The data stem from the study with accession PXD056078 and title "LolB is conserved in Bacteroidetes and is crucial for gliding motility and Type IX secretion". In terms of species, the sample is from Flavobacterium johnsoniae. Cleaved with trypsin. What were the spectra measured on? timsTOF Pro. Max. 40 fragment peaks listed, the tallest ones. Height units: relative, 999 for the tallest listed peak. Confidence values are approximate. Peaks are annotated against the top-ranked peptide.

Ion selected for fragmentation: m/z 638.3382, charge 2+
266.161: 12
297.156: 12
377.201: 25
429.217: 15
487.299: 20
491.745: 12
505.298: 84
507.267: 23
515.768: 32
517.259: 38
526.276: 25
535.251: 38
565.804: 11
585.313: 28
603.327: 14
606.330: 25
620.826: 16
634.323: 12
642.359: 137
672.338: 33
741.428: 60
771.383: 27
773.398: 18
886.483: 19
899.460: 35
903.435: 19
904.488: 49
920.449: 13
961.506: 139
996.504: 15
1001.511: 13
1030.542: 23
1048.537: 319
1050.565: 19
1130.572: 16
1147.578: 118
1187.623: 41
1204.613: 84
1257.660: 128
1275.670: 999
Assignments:
ion	m/z
y3	377.20
y4	505.30
y5	642.36
y6	741.43
y7	904.49
y8	961.51
y9	1048.54
y11	1204.61
b6	535.25
b7	634.32
b8	771.38
b9	899.46
y7-H2O	886.48
y9-H2O	1030.54
y9-H2O++	515.77
y10-NH3	1130.57
y10-NH3++	565.80
y11-NH3	1187.62
b4-H2O	297.16
prec	1275.67
int HK	266.16
Best candidate: AGVSGYVHKTEK (confident)
Molecular formula: C56H90N16O18; Monoisotopic mass: 1274.6619 Da; Precursor error: -0.0 ppm; Intensity explained: 79%; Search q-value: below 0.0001; Measured neutral mass: 1274.662 Da; Residues whose order the peaks leave open: G2-V3, T10-K12